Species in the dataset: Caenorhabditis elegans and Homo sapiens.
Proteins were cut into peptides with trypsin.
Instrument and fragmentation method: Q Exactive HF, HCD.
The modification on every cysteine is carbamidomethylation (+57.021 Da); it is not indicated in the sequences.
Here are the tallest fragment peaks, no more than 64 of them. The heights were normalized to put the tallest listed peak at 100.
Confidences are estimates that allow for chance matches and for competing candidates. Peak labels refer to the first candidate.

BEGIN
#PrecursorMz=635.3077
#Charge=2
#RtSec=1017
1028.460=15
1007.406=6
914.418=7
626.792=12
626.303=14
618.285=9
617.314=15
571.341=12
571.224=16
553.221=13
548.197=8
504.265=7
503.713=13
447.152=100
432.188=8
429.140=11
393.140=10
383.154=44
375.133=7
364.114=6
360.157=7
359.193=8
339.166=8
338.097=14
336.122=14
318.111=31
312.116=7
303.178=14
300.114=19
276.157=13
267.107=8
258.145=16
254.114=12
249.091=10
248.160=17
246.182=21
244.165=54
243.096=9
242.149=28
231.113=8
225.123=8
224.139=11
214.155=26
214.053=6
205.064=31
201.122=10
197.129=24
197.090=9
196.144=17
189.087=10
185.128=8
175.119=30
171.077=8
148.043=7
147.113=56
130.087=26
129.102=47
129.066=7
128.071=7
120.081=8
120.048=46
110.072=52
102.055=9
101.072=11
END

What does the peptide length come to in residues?
11 residues long.

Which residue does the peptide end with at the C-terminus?
That is lysine (K).

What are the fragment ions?
147.113 (y1) | 246.182 (y2) | 504.265 (y4) | 914.418 (y8) | 1028.460 (y9) | 242.149 (b2) | 129.102 (y1-H2O) | 130.087 (y1-NH3) | 224.139 (b2-H2O) | 225.123 (b2-NH3) | 339.166 (b3-NH3) | 1007.406 (b9-NH3) | 503.713 (b9-H2O^2+) | 101.072 (a1) | 214.155 (a2) | 626.303 (p-H2O^2+) | 626.792 (p-NH3^2+) | 102.055 (imm E) | 110.072 (imm H)

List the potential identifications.
QLNSDAHEEVK (very high)